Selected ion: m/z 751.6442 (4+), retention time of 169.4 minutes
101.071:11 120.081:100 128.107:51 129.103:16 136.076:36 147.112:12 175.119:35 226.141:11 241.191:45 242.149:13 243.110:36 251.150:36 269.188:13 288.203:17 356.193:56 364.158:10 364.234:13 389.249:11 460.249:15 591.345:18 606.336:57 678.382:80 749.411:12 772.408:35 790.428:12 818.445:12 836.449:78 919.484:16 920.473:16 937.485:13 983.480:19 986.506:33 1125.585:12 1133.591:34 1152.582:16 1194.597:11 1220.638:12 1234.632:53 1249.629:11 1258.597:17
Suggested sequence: LHIQNPSFSQINQLVSTIM[Oxidation]SASTTTLR 99%
Formula: C129H215N37O43S | Mass error: -0.6 ppm | Bonds covered: 14 of 26 | Precursor neutral mass: 3002.548 Da
Ion assignments: 101.071 imm Q | 120.081 imm F | 175.119 y1 | 242.149 internal-IQ | 243.110 internal-QN | 251.150 b2 | 288.203 y2 | 356.193 internal-IQN | 364.234 b3 | 389.249 y3 | 460.249 b8-H2O²⁺ | 591.345 y5 | 606.336 b5 | 678.382 y6 | 749.411 y7 | 772.408 b7-H2O | 790.428 b7 | 818.445 y8-H2O | 836.449 y8 | 919.484 b8-H2O | 920.473 b8-NH3 | 937.485 b8 | 983.480 y9 | 1152.582 b10

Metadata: Species sampled: Homo sapiens. Recorded for this sample: material: purified centrosomes; extract: centrosome fraction; method: nanoLC-MS/MS, Q Exactive. Proteins were subjected to digestion with trypsin. Tandem mass spectra were obtained by HCD.